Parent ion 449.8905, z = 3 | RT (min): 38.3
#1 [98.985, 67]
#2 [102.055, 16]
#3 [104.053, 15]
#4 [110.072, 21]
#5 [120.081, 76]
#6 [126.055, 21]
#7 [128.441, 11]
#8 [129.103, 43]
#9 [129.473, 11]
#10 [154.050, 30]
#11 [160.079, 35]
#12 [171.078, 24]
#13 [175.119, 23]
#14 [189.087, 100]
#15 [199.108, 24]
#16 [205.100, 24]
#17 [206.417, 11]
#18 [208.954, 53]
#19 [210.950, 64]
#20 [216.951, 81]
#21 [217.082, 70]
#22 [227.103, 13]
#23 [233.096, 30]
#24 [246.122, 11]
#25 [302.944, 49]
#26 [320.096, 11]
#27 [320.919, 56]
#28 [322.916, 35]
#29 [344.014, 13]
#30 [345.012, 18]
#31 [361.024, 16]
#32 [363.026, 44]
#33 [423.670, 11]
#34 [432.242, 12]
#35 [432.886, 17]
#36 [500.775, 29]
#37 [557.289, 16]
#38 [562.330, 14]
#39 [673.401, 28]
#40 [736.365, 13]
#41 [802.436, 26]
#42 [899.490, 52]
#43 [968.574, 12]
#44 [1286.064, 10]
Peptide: SEMTPEELQKR (confident)
Mods: none; Chemical formula: C55H94N16O21S; Precursor mass error: -0.3 ppm; Share of listed intensity explained: 28%; Bonds covered: 6 of 10; Protein: Small nuclear ribonucleoprotein Sm D2 (SNRPD2, P62316); Residues: 9-19; Order taken from the database: S1-E2, E7-K10
Assigned peaks: immonium E = 102.06 | immonium M = 104.05 | y1 = 175.12 | a2 = 189.09 | b2 = 217.08 | y8++ = 500.78 | y9-H2O++ = 557.29 | y5 = 673.40 | y6 = 802.44 | y7 = 899.49

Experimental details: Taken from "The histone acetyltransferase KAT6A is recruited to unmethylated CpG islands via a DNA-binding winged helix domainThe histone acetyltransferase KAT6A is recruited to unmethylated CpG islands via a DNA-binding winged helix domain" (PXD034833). Source organism: Homo sapiens. Recorded for this sample: strain: HEK293; material: cells; extract: FLAG immunoprecipitation. The protein sample was treated with trypsin for digestion. Data were collected with HCD fragmentation on Q Exactive HF.